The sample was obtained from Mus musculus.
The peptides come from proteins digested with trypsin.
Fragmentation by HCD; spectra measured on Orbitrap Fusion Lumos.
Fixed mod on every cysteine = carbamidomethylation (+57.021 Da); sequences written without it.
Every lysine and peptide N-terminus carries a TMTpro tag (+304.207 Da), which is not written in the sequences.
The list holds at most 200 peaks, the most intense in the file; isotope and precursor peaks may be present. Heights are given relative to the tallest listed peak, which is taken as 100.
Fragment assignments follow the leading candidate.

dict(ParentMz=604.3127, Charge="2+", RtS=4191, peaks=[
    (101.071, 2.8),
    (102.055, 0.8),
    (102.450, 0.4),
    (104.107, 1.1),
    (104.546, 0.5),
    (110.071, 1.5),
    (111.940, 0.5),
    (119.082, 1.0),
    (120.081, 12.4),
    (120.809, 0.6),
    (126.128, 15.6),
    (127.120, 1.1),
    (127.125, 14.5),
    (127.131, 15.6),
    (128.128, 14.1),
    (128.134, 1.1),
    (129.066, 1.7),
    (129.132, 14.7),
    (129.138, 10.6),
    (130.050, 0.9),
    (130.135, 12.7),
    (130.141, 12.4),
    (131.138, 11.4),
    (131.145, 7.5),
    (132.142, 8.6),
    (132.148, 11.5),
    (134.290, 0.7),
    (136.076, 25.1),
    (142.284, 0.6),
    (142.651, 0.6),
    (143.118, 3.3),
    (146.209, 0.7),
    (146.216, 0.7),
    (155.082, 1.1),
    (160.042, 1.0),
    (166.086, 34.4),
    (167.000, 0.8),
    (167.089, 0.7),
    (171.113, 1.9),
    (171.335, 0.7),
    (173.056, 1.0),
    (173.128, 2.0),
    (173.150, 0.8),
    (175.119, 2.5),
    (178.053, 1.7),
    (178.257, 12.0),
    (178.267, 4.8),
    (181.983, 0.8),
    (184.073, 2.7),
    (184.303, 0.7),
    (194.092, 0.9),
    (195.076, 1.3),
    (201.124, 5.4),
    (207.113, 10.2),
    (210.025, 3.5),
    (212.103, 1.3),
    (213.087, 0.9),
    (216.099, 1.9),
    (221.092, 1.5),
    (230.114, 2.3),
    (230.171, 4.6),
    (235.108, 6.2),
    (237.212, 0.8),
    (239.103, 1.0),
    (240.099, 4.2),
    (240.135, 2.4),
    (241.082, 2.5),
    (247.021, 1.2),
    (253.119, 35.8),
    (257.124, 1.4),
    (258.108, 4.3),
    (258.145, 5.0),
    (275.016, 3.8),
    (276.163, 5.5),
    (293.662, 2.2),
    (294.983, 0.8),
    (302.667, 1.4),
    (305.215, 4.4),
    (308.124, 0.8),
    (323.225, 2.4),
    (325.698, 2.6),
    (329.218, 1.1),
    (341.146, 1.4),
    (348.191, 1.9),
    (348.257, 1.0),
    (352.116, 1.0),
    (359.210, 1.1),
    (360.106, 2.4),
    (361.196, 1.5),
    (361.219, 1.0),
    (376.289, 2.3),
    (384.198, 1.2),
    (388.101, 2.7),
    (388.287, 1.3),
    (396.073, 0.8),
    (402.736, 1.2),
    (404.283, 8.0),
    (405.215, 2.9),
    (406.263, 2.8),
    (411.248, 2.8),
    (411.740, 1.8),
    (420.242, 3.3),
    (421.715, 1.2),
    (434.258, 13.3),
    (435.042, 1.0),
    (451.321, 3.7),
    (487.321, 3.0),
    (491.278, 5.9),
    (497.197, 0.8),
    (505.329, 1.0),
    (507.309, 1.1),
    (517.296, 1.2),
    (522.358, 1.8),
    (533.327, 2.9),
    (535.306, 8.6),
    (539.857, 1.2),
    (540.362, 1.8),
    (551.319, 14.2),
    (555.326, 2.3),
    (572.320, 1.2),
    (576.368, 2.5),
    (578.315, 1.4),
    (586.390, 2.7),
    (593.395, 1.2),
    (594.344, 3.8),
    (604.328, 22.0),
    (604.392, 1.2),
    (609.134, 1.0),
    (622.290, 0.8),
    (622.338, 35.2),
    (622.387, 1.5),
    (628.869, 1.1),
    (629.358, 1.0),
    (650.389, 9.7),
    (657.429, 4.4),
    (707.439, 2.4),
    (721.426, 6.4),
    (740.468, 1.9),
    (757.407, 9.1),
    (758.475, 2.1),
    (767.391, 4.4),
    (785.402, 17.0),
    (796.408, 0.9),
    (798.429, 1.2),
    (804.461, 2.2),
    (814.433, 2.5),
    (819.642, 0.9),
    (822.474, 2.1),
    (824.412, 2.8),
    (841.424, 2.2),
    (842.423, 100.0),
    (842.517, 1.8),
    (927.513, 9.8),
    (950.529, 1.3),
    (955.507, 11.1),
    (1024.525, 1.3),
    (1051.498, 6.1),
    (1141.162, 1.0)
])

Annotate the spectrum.
| m/z | ion |
|---|---|
| 166.086 | y1 |
| 253.119 | y2 |
| 434.258 | b1 |
| 535.306 | b2 |
| 622.338 | b3 |
| 785.402 | b4 |
| 842.423 | b5 |
| 955.507 | b6 |
| 235.108 | y2-H2O |
| 348.191 | y3-H2O |
| 405.215 | y4-H2O |
| 517.296 | b2-H2O |
| 767.391 | b4-H2O |
| 824.412 | b5-H2O |
| 1024.525 | b7-H2O |
| 406.263 | a1 |
| 507.309 | a2 |
| 594.344 | a3 |
| 757.407 | a4 |
| 814.433 | a5 |
| 927.513 | a6 |
| 143.118 | internal-GL-CO |
| 171.113 | internal-GL |
| 173.128 | internal-LS-CO |
| 201.124 | internal-LS |
| 221.092 | internal-YG |
| 240.135 | internal-GLS-H2O |
| 258.145 | internal-GLS |
| 308.124 | internal-SYG |
| 102.055 | E immonium |
| 120.081 | F immonium |
| 136.076 | Y immonium |
| 305.215 | intact tag |
| 126.128 | tag reporter |
| 127.120 | tag reporter |
| 127.125 | tag reporter |
| 127.131 | tag reporter |
| 128.128 | tag reporter |
| 128.134 | tag reporter |
| 129.132 | tag reporter |
| 129.138 | tag reporter |
| 130.135 | tag reporter |
| 130.141 | tag reporter |
| 131.138 | tag reporter |
| 131.145 | tag reporter |
| 132.142 | tag reporter |
| 132.148 | tag reporter |
| 167.089 | y1 iso1 |

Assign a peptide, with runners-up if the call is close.
ETSYGLSF (99%)